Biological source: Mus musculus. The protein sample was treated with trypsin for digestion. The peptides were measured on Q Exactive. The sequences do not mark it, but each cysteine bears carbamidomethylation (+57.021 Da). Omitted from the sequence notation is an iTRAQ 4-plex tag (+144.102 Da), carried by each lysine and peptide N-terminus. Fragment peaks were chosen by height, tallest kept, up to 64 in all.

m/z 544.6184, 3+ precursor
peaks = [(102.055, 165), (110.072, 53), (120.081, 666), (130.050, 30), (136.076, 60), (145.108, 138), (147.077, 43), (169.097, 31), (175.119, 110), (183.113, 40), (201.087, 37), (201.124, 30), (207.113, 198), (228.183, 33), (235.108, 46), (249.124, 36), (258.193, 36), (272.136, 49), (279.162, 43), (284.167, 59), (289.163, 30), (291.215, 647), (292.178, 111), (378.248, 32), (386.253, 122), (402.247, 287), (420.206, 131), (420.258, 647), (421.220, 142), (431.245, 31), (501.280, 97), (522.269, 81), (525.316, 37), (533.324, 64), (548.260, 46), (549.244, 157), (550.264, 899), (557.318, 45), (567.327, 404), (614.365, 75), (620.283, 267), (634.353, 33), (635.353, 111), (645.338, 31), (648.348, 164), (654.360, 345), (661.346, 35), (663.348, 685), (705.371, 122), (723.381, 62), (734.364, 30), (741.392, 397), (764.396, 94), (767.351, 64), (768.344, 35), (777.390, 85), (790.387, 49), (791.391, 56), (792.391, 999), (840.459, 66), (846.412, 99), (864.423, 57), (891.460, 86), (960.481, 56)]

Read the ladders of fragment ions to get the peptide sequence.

Taking the precursor at m/z 544.6184 with its charge of 3+, we get a neutral mass of 1630.833 Da.

From the C-terminus, the y series, with water plus one proton (19.018) as its origin:
y1 291.215: +272.197 = K(+144.10)
y2 420.258: +129.043 = E
y3 567.327: +147.069 = F
y4 654.360: +87.033 = S
y5 741.392: +87.032 = S
y6 840.459: +99.067 = V
Last y ion to whole peptide (MH+): 791.38 = a gap of unknown composition

Reading from the N-terminal end, the b series starts at a proton (1.007):
b1 292.178: +291.171 = F with the terminal +144.10
b2 421.220: +129.042 = E
b3 550.264: +129.044 = E
b4 663.348: +113.084 = L/I
b5 792.391: +129.043 = E
b6 891.460: +99.069 = V

The peptide comes out as FEELEVSSFEK, calculated mass 1630.833 Da. Note that the steps do not separate L from I.

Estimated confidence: near certain, 99%
Fragment annotation:
291.215: y1
420.258: y2
567.327: y3
284.167: y3(2+)
654.360: y4
741.392: y5
840.459: y6
292.178: b1
421.220: b2
550.264: b3
663.348: b4
792.391: b5
891.460: b6
402.247: y2-H2O
723.381: y5-H2O
645.338: b4-H2O
960.481: b7-H2O
522.269: a3
635.353: a4
764.396: a5
207.113: int SF-CO
235.108: int SF
102.055: immonium E
120.081: immonium F
145.108: whole tag